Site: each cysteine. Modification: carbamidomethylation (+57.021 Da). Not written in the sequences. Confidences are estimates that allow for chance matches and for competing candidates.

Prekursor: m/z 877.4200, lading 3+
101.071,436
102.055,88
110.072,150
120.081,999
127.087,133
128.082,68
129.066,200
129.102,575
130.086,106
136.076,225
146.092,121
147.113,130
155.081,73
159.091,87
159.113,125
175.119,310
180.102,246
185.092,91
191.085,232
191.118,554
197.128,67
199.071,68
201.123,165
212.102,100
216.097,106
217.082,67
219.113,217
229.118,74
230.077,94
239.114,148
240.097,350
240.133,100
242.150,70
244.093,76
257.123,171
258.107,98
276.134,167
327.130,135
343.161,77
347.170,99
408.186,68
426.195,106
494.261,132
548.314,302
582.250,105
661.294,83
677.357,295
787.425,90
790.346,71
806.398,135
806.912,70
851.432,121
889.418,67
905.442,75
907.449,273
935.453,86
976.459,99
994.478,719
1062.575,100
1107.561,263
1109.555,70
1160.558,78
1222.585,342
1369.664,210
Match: AFQQSVEQDNLFDISTEEGSTKR via the M+1 peak, probability 90%
Theoretical neutral mass: 2628.2304 Da | Cleavages seen: 11 of 22 | From protein: Protein RRP5 homolog (PDCD11, Q14690) | Location: 22-44 | Species: Homo sapiens
Labelled peaks:
* 175.12 = y1
* 548.31 = y5
* 677.36 = y6
* 806.40 = y7
* 907.45 = y8
* 994.48 = y9
* 1107.56 = y10
* 1222.59 = y11
* 1369.66 = y12
* 219.11 = b2
* 347.17 = b3
* 976.46 = y9-H2O
* 191.12 = a2
* 201.12 = IS internal
* 216.10 = QS internal
* 229.12 = VE internal
* 230.08 = DN internal
* 240.10 = EQ-H2O internal
* 244.09 = QD internal
* 257.12 = QQ internal
* 258.11 = EQ internal
* 276.13 = FQ internal
* 343.16 = DNL internal
* 101.07 = immonium Q
* 102.06 = immonium E
* 120.08 = immonium F

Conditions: Sample origin: Homo sapiens. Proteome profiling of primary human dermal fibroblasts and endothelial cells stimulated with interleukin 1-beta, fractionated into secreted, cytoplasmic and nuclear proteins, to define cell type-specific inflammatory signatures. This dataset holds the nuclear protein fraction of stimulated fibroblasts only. Experimental condition: material: fibroblast cells; treatment: interleukin 1-beta; extract: nuclear protein fraction; method: data-dependent LC-MS/MS, Q Exactive, label-free. Enzyme: trypsin. Method used for fragmentation: HCD.